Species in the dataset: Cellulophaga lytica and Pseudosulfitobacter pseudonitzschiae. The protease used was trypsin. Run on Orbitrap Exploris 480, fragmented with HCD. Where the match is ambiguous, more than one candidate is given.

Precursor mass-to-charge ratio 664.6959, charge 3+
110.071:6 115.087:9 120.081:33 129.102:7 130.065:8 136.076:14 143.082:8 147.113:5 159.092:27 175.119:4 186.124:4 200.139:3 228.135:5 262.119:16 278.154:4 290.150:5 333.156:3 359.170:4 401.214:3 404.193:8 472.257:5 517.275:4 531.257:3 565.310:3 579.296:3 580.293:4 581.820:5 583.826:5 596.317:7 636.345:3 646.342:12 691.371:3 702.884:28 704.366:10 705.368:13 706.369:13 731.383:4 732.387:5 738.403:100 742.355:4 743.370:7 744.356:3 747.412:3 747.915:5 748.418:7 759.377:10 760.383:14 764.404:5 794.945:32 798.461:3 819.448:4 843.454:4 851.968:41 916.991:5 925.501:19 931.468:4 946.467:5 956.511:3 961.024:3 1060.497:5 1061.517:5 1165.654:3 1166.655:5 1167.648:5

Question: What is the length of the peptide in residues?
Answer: 17 residues long.

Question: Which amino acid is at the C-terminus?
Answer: That is arginine (R).

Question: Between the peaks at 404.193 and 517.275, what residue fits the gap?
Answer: The difference is 113.082, which corresponds to leucine or isoleucine (L/I), residue mass 113.084.

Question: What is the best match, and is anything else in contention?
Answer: {"AAFNIAIERLEQAYVQR": 0.99}

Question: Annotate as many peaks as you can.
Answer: 738.403 -> y12²⁺; 851.968 -> y14²⁺; 120.081 -> F immonium; 794.945 -> y13²⁺; 702.884 -> y11²⁺; 925.501 -> y15²⁺; 262.119 -> int(FN); 136.076 -> Y immonium; 646.342 -> y10²⁺; 115.087 -> a2; 404.193 -> b4; 143.082 -> b2; 764.404 -> y6; 290.150 -> b3; 916.991 -> y15-NH3²⁺; 228.135 -> int(NI); 581.820 -> y9²⁺; 843.454 -> y14-NH3²⁺; 517.275 -> b5; 175.119 -> y1; 565.310 -> y4; 636.345 -> y5; 200.139 -> int(NI-CO); 961.024 -> y16²⁺; 333.156 -> int(AFN)

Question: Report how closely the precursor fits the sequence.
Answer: Using the theoretical m/z of 664.6936, one obtains an error of +3.5 ppm.

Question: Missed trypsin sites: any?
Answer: Cleavage did not occur after R9; the total is 1.

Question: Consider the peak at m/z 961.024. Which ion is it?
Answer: The m/z 961.024 peak is y16²⁺, meaning the last 16 residues (AFNIAIERLEQAYVQR), charge 2+.